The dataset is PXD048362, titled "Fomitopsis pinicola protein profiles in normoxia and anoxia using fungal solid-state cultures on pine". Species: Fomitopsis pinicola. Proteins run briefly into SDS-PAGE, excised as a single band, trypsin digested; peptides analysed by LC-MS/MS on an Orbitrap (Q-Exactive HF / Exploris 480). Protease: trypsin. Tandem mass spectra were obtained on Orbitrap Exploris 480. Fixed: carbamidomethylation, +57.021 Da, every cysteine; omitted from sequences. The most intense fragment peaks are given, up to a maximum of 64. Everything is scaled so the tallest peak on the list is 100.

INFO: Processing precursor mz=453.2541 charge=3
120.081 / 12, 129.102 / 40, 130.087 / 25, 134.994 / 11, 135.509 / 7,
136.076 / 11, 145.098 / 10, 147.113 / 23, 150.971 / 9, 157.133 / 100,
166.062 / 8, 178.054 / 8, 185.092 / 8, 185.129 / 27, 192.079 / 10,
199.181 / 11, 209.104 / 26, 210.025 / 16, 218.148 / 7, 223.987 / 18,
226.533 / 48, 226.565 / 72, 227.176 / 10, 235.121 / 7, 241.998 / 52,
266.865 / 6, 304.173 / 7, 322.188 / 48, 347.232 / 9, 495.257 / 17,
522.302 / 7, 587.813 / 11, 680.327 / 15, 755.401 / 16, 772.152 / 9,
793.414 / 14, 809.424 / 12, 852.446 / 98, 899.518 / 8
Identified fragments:
157.13 → a2
852.45 → y8
322.19 → internal-LAH
129.10 → y1-H2O
185.13 → b2
130.09 → y1-NH3
147.11 → y1
495.26 → y9^2
755.40 → y7
120.08 → imm(F)
347.23 → y3
Candidate: ALLAHPSFSSSIK
Estimated confidence: 99%
Modified residues: none
Calculated monoisotopic mass: 1356.7402 Da
Precursor error: +0.2 ppm
Matched intensity: 49%
Cleavages seen: 6 of 12